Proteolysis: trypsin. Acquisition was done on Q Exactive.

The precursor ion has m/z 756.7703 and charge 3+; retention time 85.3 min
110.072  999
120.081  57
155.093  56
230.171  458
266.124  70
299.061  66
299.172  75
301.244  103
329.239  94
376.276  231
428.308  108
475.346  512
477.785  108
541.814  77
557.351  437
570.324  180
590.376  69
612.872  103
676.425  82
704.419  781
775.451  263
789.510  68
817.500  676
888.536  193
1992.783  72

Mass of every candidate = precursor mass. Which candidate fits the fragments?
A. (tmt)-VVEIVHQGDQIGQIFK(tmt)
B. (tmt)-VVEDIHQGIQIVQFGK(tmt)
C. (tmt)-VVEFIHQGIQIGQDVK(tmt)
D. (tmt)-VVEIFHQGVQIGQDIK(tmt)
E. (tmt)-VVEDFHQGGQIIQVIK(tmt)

C, i.e. (tmt)-VVEFIHQGIQIGQDVK(tmt). Tally of matched b and y ions: 4 for A, 4 for B, 13 for C, 8 for D and 4 for E.

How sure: 99%
What each peak is:
y1: 376.276
y2: 475.346
y3: 590.376
y5: 775.451
y6: 888.536
b1: 329.239
b2: 428.308
b3: 557.351
b4: 704.419
b5: 817.500
b6(2+): 477.785
b7(2+): 541.814
b8(2+): 570.324
a1: 301.244
a4: 676.425
a5: 789.510
int(HQ): 266.124
int(QGI): 299.172
immonium H: 110.072
immonium F: 120.081
whole tag: 230.171